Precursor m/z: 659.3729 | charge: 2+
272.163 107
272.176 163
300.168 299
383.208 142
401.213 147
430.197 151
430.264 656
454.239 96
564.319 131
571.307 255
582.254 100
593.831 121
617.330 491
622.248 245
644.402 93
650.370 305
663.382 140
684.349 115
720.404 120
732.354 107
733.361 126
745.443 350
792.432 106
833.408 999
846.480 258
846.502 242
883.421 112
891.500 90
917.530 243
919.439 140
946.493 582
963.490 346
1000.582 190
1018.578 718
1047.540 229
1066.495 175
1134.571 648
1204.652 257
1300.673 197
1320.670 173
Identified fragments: 272.176: a2, 300.168: b2, 383.208: b3-H2O, 401.213: b3, 430.264: y4, 454.239: b4-H2O, 593.831: y11-H2O++, 644.402: y6, 650.370: prec-H2O++, 745.443: y7, 846.502: y8, 917.530: y9, 1000.582: y10-H2O, 1018.578: y10, 1204.652: y11
Interpretation: IWTATTTIPVSK 99%
Modifications: none
Theoretical neutral mass: 1316.7340 Da
Explained intensity: 40%
Bond coverage: 7 of 11
From protein: M61 glycyl aminopeptidase (CCNA_03146, A0A0H3CCH2)
Protein positions: 70-81
Taxon: Caulobacter vibrioides
Precursor neutral mass: 1316.731 Da
Stretches of unproven order: T7-I8, P9-K12
Probably mixed in: LASTLTDPEMLK, charge 2, m/z 659.85; its peaks: 617.330: y5, 732.354: y6, 833.408: y7, 946.493: y8, 1047.540: y9, 1134.571: y10

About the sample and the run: The material is from Caulobacter vibrioides NA1000. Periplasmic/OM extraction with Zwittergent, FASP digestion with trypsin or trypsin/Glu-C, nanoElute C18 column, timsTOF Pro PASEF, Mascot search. Sample conditions: strain: NA1000; medium: PYE. The proteins were cleaved with trypsin. Instrument used: timsTOF Pro.